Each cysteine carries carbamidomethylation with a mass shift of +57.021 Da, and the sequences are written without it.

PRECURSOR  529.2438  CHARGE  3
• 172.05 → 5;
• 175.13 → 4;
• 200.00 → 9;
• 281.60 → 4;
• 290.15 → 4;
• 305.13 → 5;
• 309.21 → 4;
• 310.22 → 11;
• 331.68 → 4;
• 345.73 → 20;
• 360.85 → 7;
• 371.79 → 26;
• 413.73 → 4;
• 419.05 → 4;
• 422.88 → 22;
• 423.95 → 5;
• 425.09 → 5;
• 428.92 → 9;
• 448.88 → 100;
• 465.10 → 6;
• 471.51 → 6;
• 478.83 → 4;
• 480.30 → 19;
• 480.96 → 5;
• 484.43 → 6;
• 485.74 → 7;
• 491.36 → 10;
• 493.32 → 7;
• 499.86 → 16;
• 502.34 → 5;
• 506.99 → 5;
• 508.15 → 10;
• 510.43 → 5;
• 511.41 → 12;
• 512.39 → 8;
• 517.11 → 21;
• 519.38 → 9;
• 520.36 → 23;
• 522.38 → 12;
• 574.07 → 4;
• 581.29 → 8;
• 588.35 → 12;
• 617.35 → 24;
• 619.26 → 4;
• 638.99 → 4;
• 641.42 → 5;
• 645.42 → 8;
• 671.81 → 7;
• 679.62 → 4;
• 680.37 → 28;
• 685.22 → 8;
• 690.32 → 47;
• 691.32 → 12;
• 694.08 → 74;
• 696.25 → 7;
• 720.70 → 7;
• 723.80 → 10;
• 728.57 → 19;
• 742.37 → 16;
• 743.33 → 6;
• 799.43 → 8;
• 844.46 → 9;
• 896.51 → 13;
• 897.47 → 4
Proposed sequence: ESSWVTPESCLYK, 0.95
Mods: only the fixed ones | Molecular formula: C70H104N16O24S | Theoretical neutral mass: 1584.7130 Da | Neutral mass: 1584.710 Da | Order not shown by the fragments: E1-S2, S3-T6, E8-S9, C10-L11, Y12-K13
Fragment ions:
- 448.88: y7++
- 690.32: b6
- 345.73: b6++
- 896.51: y7
- 691.32: b6 isotope
- 310.22: y2
- 685.22: y11++
- 799.43: y6
- 502.34: b9++
- 897.47: y7 isotope
- 638.99: b11++

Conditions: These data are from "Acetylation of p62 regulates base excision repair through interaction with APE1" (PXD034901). Sample origin: Homo sapiens. The sample: material: cells; genotype: Flag-p62 K264Q (acetylation-mimic) expression; treatment: pull-down bait Flag-p62-K264Q; extract: Flag-M2 affinity purification. Cleaved with trypsin. Fragmentation was carried out by CID, with LTQ Orbitrap Elite as the instrument. The fragment scans are low resolution (about ±0.5 m/z).